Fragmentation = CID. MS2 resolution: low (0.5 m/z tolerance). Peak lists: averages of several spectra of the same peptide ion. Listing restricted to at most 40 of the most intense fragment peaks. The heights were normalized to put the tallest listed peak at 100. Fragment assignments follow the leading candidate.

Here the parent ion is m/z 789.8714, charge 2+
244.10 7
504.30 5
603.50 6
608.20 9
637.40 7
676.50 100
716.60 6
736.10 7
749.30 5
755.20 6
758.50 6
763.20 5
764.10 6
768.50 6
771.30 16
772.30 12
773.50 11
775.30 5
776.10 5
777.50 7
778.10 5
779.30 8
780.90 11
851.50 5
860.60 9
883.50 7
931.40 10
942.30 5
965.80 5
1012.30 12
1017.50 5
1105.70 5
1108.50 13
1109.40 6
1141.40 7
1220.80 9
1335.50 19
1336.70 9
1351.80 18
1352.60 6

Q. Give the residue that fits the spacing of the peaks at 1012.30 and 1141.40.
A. Peak-to-peak difference 129.10; matches glutamate (E), residue mass 129.04.

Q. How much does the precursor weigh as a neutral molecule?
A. Result 1577.728 Da; calc: (m/z − 1.00728) × 2.

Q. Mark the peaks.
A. {"244.10": "y2 +PK", "637.40": "y5 +YDD", "883.50": "y7 +VM(+15.99)", "1012.30": "y8 +E", "1141.40": "y9 +E", "1351.80": "y11 +PL", "676.50": "y11++", "942.30": "b8", "1105.70": "b9 +Y", "1220.80": "b10 +D", "1335.50": "b11 +D", "777.50": "b7-H2O", "780.90": "p-H2O++", "1336.70": "b11 isotope"}

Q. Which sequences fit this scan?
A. LNPLEEVM(+15.99)YDDPK
How sure: 99%
Next best: n/a

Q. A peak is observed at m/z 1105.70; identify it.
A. The peak at m/z 1105.70 is assigned to b9, which represents the first 9 residues (LNPLEEVMY), charge 1+.

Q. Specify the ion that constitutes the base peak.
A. m/z 676.50 is identified as y11++, representing the last 11 residues (PLEEVMYDDPK), charge 2+.

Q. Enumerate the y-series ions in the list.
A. y2, y5, y7, y8, y9 and y11.